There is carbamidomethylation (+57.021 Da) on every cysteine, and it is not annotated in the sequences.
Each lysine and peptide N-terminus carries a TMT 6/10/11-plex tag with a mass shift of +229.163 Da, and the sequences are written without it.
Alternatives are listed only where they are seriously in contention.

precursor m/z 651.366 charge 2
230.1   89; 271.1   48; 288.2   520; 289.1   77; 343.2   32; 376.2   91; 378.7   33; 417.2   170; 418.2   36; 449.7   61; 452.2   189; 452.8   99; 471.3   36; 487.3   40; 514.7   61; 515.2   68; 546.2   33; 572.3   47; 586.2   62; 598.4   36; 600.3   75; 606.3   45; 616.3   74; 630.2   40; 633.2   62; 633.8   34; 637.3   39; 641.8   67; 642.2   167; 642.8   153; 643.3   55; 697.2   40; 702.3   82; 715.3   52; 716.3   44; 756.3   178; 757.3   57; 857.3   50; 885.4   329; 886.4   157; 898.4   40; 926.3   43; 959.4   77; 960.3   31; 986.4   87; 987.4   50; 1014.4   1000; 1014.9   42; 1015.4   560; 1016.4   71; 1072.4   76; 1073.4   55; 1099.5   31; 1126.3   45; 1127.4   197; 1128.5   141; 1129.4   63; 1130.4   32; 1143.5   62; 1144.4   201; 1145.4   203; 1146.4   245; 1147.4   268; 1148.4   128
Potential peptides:
1. LQEEVGELR (moderate)
2. EQLVEGELR (very weak)
Different peptides fit this precursor.
Neutral mass: 1300.717 Da
Fragment matches for the leading candidate: y_2-NH3 (271.1) | y_2 (288.2) | b_1 (343.2) | y_3 (417.2) | y_3 isotope (418.2) | b_2 (471.3) | a_3 (572.3) | b_3 (600.3) | parent-H2O^2 (642.2) | y_6 (702.3) | b_6 (885.4) | b_6 isotope (886.4) | y_8 (959.4) | y_8 isotope (960.3) | b_7 (1014.4) | b_8 (1127.4) | b_8 isotope (1128.5)

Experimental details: The study's record names Homo sapiens and Bos taurus. Sample conditions: strain: MM.1S; material: cells. Proteins were subjected to digestion with trypsin. These are CID spectra acquired on Orbitrap Fusion Lumos. Low-resolution MS/MS; allow 0.5 m/z on fragment masses.